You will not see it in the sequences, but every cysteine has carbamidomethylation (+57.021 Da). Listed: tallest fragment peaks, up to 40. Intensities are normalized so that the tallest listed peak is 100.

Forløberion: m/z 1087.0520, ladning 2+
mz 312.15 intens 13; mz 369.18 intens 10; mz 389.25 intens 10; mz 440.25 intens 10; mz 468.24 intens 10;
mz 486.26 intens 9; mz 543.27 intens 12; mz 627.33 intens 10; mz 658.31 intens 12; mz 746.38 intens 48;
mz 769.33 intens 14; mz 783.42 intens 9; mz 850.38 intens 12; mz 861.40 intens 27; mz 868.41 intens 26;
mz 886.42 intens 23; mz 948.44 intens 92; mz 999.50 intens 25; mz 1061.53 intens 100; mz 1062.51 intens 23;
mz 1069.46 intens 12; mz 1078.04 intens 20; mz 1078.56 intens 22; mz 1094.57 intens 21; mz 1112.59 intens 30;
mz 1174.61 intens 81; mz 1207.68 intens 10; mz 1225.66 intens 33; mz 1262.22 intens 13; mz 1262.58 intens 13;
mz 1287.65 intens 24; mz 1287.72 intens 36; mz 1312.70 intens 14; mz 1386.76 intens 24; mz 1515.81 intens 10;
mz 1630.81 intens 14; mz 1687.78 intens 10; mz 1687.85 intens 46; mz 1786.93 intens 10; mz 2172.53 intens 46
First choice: ESLGVGDEVLLLSDGNGELTR (prob. 99%)
Mods: none; Molecular formula: C91H153N25O36; Error: -0.7 ppm; Bonds covered: 12 of 20; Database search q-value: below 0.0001
Ion assignments:
| m/z | ion |
|---|---|
| 1061.53 | y(10) |
| 948.44 | y(9) |
| 1174.61 | y(11) |
| 746.38 | y(7) |
| 1687.85 | y(16) |
| 1225.66 | b(12) |
| 1112.59 | b(11) |
| 861.40 | y(8) |
| 868.41 | b(9)-H2O |
| 999.50 | b(10) |
| 1386.76 | y(13) |
| 886.42 | b(9) |
| 1078.56 | precursor-NH3^2 |
| 1094.57 | b(11)-H2O |
| 1078.04 | precursor-H2O^2 |
| 769.33 | b(8)-H2O |
| 1630.81 | y(15) |
| 1312.70 | b(13) |
| 312.15 | b(3)-H2O |
| 658.31 | b(7) |
| 543.27 | b(6) |
| 1515.81 | y(14) |
| 1207.68 | b(12)-H2O |
| 1786.93 | y(17) |
| 468.24 | b(5)-H2O |
| 369.18 | b(4)-H2O |
| 389.25 | y(3) |
| 486.26 | b(5) |

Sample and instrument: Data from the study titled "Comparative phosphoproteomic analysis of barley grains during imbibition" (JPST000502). Sample conditions: organism: Hordeum vulgare; strain: Golden Promise; material: embryo; extract: phosphopeptide enrichment (HAMMOC, titania). Protease used: trypsin. The experiment used TripleTOF 5600 as its mass spectrometer.